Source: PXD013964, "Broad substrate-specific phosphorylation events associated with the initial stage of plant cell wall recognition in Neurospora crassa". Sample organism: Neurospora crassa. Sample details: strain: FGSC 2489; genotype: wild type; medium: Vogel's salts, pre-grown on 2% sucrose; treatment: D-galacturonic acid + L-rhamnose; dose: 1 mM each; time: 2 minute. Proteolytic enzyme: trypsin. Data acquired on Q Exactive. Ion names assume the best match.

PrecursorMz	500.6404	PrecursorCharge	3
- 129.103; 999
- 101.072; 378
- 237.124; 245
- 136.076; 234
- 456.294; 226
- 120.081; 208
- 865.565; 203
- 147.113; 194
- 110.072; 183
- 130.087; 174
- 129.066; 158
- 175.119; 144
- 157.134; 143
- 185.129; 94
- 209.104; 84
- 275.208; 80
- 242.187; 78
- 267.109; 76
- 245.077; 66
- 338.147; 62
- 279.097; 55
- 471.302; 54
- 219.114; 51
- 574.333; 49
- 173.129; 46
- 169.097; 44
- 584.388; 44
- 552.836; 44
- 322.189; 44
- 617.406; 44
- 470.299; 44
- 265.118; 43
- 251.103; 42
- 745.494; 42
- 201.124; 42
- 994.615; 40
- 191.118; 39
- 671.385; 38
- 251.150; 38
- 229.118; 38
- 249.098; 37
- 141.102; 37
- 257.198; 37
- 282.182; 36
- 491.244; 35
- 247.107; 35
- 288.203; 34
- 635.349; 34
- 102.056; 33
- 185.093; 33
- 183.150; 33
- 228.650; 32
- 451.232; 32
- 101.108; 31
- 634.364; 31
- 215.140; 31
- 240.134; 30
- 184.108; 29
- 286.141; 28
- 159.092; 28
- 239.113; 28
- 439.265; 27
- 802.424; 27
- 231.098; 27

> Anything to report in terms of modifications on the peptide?
Modifications to report: none.

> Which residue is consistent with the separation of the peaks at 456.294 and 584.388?
The match is lysine (K): gap 128.094, residue mass 128.095.

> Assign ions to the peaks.
imm K at 101.108 | imm E at 102.056 | imm H at 110.072 | a2 at 157.134 | y1 at 175.119 | b2 at 185.129 | y4 2+ at 228.650 | internal-PAL at 282.182 | y2 at 288.203 | internal-LAH at 322.189 | internal-AHE at 338.147 | y4-NH3 at 439.265 | internal-LAHE at 451.232 | y4 at 456.294 | y5 at 584.388 | b6 at 635.349 | y8 at 865.565 | y9 at 994.615

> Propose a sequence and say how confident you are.
ALLAHEPALKPALR
Confidence: firm
Close rivals: nothing close

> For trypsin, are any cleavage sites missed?
There are none.

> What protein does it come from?
Small ribosomal subunit protein uS9m (mrp-9, Q7S7R6), residues 271 to 284.

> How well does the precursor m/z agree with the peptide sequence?
Since the calculated m/z is 500.6401, the error works out to +0.7 ppm.

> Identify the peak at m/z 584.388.
For m/z 584.388, the assignment is y5: the last 5 residues (KPALR), charge 1+.